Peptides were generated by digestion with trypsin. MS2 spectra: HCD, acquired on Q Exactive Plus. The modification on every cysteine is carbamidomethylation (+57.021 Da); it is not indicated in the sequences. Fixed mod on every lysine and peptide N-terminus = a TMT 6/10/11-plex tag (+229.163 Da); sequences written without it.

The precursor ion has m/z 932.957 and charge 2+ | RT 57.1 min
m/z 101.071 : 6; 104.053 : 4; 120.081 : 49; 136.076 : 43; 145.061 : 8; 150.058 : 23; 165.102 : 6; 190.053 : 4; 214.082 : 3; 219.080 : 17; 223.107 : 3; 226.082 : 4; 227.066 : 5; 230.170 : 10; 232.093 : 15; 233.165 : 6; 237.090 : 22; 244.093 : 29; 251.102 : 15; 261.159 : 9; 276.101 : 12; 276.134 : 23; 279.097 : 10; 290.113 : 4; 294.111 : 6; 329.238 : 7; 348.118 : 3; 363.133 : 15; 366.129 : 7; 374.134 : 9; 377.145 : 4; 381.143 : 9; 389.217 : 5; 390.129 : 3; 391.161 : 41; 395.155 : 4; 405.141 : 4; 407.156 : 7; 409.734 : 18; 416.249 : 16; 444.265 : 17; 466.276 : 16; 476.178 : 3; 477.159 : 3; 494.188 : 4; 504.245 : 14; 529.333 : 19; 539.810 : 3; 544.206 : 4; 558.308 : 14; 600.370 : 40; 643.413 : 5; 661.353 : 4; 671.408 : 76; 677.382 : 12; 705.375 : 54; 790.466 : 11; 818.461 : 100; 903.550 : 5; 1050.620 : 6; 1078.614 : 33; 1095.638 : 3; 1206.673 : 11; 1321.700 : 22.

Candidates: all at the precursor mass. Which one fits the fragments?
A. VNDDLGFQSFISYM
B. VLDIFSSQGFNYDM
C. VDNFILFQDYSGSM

Choice C, VDNFILFQDYSGSM. Matched b and y ion counts: 3 for A, 2 for B and 13 for C.

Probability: 0.99
Fragment assignments: 101.071 [Imm-Q], 104.053 [Imm-M], 120.081 [Imm-F], 136.076 [Imm-Y], 145.061 [SG internal], 150.058 [y1], 214.082 [SGS-H2O internal], 219.080 [y2-H2O], 223.107 [YS-CO internal], 230.170 [tag ion], 232.093 [SGS internal], 233.165 [FI-CO internal], 237.090 [y2], 244.093 [QD internal], 251.102 [YS internal], 261.159 [FI internal], 276.101 [y3-H2O], 276.134 [FQ internal], 279.097 [DY internal], 294.111 [y3], 329.238 [b1], 348.118 [DYS-H2O internal], 363.133 [y4-H2O], 366.129 [DYS internal], 377.145 [DNF internal], 381.143 [y4], 389.217 [LFQ internal], 391.161 [FQD internal], 395.155 [YSGS internal], 407.156 [QDY internal], 444.265 [b2], 494.188 [QDYS internal], 504.245 [LFQD internal], 544.206 [y5], 558.308 [b3], 677.382 [a4], 705.375 [b4], 790.466 [a5], 818.461 [b5], 1050.620 [a7], 1078.614 [b7], 1206.673 [b8], 1321.700 [b9]